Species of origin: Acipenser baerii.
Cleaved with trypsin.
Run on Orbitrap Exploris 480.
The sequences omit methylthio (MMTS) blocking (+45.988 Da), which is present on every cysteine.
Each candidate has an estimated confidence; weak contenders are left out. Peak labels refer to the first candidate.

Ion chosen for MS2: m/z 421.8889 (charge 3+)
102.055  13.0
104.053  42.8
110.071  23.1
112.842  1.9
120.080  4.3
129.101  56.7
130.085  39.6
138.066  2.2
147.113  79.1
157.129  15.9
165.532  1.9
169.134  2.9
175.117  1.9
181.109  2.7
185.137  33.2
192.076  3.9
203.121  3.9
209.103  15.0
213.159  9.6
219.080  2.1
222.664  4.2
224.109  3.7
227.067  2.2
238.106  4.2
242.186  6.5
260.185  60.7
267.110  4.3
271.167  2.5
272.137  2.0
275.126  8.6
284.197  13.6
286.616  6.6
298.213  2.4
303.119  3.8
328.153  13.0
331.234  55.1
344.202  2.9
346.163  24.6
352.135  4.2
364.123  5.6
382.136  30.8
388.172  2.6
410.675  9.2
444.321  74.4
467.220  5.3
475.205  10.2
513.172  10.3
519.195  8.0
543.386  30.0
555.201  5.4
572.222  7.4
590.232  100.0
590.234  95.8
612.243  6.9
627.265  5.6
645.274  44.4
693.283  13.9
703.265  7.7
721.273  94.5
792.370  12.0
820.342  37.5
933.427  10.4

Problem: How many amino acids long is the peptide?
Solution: Residue count: 11.

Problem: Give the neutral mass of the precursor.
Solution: With 1.00728 as the proton mass, (m/z − 1.00728) × 3 = 1262.645 Da.

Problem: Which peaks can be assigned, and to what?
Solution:
147.113	y1 +K
331.234	y3 +AL
444.321	y4 +L
222.664	y4++
543.386	y5 +V
209.103	b2 +AH
346.163	b3 +H
475.205	b4 +E
238.106	b4++
590.232	b5 +D
721.273	b6 +M
820.342	b7 +V
410.675	b7++
933.427	b8 +L
467.220	b8++
129.101	y1-H2O
130.085	y1-NH3
242.186	y2-H2O
328.153	b3-H2O
572.222	b5-H2O
286.616	b5-H2O++
703.265	b6-H2O
352.135	b6-H2O++
181.109	a2
693.283	a6
213.159	internal VL
267.110	internal HE
275.126	internal HH
284.197	internal VLA
298.213	internal LAL
344.202	internal MVL
364.123	internal HED-H2O
382.136	internal HED
519.195	internal HHED
102.055	immonium E
104.053	immonium M
110.071	immonium H

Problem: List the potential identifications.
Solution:
  AHHEDMVLALK: 99%